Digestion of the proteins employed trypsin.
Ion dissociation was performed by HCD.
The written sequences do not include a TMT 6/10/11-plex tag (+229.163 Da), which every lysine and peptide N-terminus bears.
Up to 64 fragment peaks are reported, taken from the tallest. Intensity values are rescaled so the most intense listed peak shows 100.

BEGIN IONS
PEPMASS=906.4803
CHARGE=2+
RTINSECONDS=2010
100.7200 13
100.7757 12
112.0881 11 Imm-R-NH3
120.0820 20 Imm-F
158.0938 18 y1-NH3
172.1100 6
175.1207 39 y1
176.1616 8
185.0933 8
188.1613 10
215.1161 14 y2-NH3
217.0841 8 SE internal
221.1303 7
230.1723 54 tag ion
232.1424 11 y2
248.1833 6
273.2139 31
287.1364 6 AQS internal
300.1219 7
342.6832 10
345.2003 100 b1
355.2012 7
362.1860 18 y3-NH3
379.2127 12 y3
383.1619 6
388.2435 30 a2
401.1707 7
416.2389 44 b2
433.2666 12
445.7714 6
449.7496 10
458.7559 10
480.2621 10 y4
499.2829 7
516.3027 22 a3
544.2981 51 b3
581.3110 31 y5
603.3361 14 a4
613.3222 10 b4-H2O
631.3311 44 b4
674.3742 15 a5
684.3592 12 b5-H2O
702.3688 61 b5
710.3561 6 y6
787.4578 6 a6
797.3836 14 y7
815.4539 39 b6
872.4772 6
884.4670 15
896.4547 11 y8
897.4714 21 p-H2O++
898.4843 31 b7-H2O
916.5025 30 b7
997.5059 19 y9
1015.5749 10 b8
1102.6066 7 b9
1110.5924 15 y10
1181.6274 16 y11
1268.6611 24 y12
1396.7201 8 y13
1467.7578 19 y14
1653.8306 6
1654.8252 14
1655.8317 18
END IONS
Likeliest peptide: DAQSALTVSETTFGR
Certainty: 0.99
Lower-ranked matches: -
Formula: C74[13C]4H127N20[15N]O28
Calculated monoisotopic mass: 1810.9264 Da
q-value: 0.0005
Precursor neutral mass: 1810.946 Da